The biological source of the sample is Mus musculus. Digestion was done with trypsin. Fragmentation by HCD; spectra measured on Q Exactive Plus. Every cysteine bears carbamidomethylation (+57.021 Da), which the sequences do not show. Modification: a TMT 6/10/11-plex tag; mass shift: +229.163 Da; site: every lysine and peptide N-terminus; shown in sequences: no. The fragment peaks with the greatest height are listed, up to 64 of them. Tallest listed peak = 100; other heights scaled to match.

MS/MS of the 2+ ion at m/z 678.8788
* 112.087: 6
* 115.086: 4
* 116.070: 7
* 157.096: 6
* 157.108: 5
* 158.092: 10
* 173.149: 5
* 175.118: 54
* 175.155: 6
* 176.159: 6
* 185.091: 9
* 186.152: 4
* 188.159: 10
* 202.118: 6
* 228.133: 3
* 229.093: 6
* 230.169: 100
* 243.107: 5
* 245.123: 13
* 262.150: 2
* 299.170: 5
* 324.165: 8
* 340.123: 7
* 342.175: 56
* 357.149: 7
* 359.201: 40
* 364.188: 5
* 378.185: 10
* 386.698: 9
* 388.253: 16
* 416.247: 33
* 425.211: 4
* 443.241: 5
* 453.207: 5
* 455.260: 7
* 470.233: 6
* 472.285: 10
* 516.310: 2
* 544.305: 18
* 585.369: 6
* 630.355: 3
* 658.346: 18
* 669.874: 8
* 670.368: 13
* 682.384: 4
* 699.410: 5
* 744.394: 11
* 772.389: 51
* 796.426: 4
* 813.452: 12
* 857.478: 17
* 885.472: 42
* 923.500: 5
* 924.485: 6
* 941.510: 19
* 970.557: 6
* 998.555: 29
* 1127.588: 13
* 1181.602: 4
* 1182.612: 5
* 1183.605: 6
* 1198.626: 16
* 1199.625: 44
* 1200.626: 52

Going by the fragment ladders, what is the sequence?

Precursor: m/z 678.8788; charge: 2+; neutral mass: 1355.743 Da.

y ions in order from the C-terminus, measured from water plus a proton (19.018):
y1 175.118: +156.100 = R
y2 262.150: +87.032 = S
y3 359.201: +97.051 = P
y4 472.285: +113.084 = L/I
y5 585.369: +113.084 = L/I
y6 699.410: +114.041 = N
y7 813.452: +114.042 = N
y8 941.510: +128.058 = Q
How far from the last y ion to MH+? 415.24 = W with the terminal +229.16

Start at 1.007 (a proton) and follow the b series from the N-terminus:
b1 416.247: +415.240 = W with the terminal +229.16
b2 544.305: +128.058 = Q
b3 658.346: +114.041 = N
b4 772.389: +114.043 = N
b5 885.472: +113.083 = L/I
b6 998.555: +113.083 = L/I
What remains between the final b ion and the whole peptide (MH+, less water)? 340.18 = residues not identified by this step

The spectrum matches WQNNLLPSR, whose calculated mass is 1355.751 Da. Telling L from I takes more than these masses.

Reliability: 99%
Fragment annotation: [(230.169, "cleaved tag"), (342.175, "y3-NH3"), (175.118, "y1"), (772.389, "b4"), (885.472, "b5"), (359.201, "y3"), (416.247, "b1"), (998.555, "b6"), (941.510, "y8"), (544.305, "b2"), (658.346, "b3"), (857.478, "a5"), (388.253, "a1"), (670.368, "precursor-NH3(2+)"), (245.123, "y2-NH3"), (813.452, "y7"), (744.394, "a4"), (158.092, "y1-NH3"), (472.285, "y4"), (185.091, "internal PS"), (669.874, "precursor-H2O(2+)"), (357.149, "internal QNN"), (455.260, "y4-NH3"), (157.096, "internal PS-CO"), (924.485, "y8-NH3"), (470.233, "internal QNNL"), (229.093, "internal NN"), (112.087, "immonium R-NH3"), (970.557, "a6"), (585.369, "y5"), (157.108, "y1-H2O"), (699.410, "y6"), (243.107, "internal QN"), (923.500, "y8-H2O"), (682.384, "y6-NH3"), (796.426, "y7-NH3"), (228.133, "y4-NH3(2+)"), (630.355, "a3"), (516.310, "a2"), (262.150, "y2")]